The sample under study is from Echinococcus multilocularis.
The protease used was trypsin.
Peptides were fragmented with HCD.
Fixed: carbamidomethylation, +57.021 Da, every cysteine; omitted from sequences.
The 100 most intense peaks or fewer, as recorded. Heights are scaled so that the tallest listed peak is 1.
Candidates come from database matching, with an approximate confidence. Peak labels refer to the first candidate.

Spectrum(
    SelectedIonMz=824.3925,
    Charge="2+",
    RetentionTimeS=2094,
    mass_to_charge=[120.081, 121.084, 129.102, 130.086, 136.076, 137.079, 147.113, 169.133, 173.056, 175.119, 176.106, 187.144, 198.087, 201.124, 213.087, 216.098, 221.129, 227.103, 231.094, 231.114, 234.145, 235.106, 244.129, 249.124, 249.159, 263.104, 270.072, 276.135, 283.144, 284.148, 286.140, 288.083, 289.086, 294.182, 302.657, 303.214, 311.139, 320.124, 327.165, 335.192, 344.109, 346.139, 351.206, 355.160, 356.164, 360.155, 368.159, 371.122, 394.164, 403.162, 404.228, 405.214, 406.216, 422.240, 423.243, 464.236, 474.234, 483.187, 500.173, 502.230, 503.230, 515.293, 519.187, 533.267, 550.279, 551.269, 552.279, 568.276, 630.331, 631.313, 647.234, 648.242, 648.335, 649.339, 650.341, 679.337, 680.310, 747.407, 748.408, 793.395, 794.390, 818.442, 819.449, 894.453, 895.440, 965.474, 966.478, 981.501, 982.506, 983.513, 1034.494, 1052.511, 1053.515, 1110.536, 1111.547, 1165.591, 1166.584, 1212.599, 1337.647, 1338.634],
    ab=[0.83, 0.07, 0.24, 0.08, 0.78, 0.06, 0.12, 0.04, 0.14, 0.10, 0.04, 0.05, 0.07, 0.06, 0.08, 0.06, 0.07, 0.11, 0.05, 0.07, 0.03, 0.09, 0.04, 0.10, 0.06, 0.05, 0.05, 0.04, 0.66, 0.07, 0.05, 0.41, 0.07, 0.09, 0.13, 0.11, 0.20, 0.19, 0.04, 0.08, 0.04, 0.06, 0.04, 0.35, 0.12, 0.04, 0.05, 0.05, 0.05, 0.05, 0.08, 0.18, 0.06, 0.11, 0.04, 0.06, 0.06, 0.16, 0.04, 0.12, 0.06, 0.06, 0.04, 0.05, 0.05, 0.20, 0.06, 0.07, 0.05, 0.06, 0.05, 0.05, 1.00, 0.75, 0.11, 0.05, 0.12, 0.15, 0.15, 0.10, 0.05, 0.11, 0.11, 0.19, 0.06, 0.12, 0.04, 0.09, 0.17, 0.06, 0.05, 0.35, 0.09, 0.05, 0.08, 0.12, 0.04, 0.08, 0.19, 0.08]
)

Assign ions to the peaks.
Imm-F (120.081) | Imm-F 13C (121.084) | y1-H2O (129.102) | y1-NH3 (130.086) | Imm-Y (136.076) | Imm-Y 13C (137.079) | y1 (147.113) | int(GD) (173.056) | int(IS) (201.124) | y2 (234.145) | a2 (283.144) | a2 13C (284.148) | int(GDI) (286.140) | b2 (311.139) | int(FGD) (320.124) | y3 (335.192) | b3 (368.159) | y4 (464.236) | y9-H2O++ (474.234) | b4 (483.187) | y5 (551.269) | y6 (680.310) | y7 (793.395) | y8 (894.453) | y9 (965.474) | y9 13C (966.478) | y10-H2O (1034.494) | y10 (1052.511) | y10 13C (1053.515) | y11 (1165.591) | y11 13C (1166.584) | y13 (1337.647)

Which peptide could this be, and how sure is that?
1. YFGDISATLESETSK - 0.99

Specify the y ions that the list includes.
y1, y2, y3, y4, y5, y6, y7, y8, y9, y10, y11 and y13.

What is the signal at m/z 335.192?
The peak at m/z 335.192 belongs to y3, i.e. the last 3 residues (TSK), charge 1+.

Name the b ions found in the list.
b2, b3 and b4.